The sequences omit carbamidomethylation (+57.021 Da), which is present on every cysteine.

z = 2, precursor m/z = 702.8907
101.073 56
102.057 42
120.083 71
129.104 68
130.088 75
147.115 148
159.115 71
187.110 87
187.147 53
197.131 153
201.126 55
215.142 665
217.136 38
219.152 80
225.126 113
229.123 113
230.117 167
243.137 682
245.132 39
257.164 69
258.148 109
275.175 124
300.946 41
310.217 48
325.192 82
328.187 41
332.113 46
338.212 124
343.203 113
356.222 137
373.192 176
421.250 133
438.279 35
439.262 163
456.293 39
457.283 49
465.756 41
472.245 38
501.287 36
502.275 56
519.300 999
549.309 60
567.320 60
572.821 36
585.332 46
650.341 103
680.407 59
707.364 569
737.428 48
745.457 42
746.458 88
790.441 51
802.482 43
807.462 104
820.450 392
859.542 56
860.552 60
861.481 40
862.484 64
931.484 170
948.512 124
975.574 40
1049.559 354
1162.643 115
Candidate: ELLTQLGMPFQK [0.99]
Modified residues: none
Theoretical neutral mass: 1403.7483 Da
Error: +13.2 ppm
Matched intensity: 78%
Residues whose order the peaks leave open: E1-L2, P9-F10
Labelled peaks: y(1) +K at 147.115; y(2) +Q at 275.175; y(4) +PF at 519.300; y(5) +M at 650.341; y(6) +G at 707.364; y(7) +L at 820.450; y(8) +Q at 948.512; y(9) +T at 1049.559; y(10) +L at 1162.643; b(2) +EL at 243.137; b(3) +L at 356.222; b(5) +TQ at 585.332; y(1)-H2O at 129.104; y(1)-NH3 at 130.088; y(2)-H2O at 257.164; y(2)-NH3 at 258.148; y(4)-H2O at 501.287; y(4)-NH3 at 502.275; y(8)-NH3 at 931.484; y(10)-H2O^2 at 572.821; b(2)-H2O at 225.126; b(3)-H2O at 338.212; b(4)-H2O at 439.262; b(5)-H2O at 567.320; b(6)-H2O at 680.407; b(7)-H2O at 737.428; a(1) at 102.057; a(2) at 215.142; internal PF-CO at 217.136; internal TQ at 230.117; internal PF at 245.132; internal LTQ-H2O at 325.192; internal LTQ at 343.203; internal PFQ at 373.192; imm. Q at 101.073; imm. F at 120.083

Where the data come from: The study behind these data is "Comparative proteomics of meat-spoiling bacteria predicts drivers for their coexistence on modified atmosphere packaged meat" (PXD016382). Recorded for this sample: material: bacterial cells; medium: meat simulation medium; time: exponential growth phase. Peptides were produced with trypsin as the protease. Note that the data were acquired on Q Exactive HF-X with HCD fragmentation.